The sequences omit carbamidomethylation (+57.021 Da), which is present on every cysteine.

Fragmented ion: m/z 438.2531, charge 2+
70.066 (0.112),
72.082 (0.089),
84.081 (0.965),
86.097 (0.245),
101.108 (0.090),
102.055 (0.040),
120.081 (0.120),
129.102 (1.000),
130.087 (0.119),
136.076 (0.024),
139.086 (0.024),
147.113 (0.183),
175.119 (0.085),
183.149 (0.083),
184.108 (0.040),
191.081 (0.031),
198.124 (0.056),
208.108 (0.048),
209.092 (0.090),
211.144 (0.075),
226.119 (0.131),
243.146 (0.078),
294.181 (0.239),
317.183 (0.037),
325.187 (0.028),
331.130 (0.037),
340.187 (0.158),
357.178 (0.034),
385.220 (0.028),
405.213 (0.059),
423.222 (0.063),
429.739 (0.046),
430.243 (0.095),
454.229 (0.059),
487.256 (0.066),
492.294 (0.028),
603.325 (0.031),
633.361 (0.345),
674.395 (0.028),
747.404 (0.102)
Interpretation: KNPLEFK (near certain, 99%)
Calculated monoisotopic mass: 874.4913 Da; Precursor mass error: +0.4 ppm; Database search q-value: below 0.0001; From protein: DNA-directed RNA polymerase subunit beta (rpoB, Q1D7U3); Protein positions: 228-234; Protein's organism: Myxococcus xanthus; Precursor neutral mass: 874.492 Da
Fragment ions: y1-H2O = 129.102, K-NH3 immonium = 84.081, y5 = 633.361, L/I immonium = 86.097, y2 = 294.181, y1 = 147.113, internal-PLE = 340.187, b2-NH3 = 226.119, F immonium = 120.081, y1-NH3 = 130.087, P immonium = 70.066, y6 = 747.404, a1 = 101.108, b2 = 243.146, internal-PLEF = 487.256, y3 = 423.222, y3-H2O = 405.213, internal-NPLE = 454.229, precursor-NH3^2 = 429.739, E immonium = 102.055, y5^2 = 317.183, internal-NPL = 325.187

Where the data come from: Species of origin: Myxococcus xanthus DK 1622. Experimental condition: strain: DK1622 derivative. Digestion was done with trypsin. Mass spectrometer used: Q Exactive.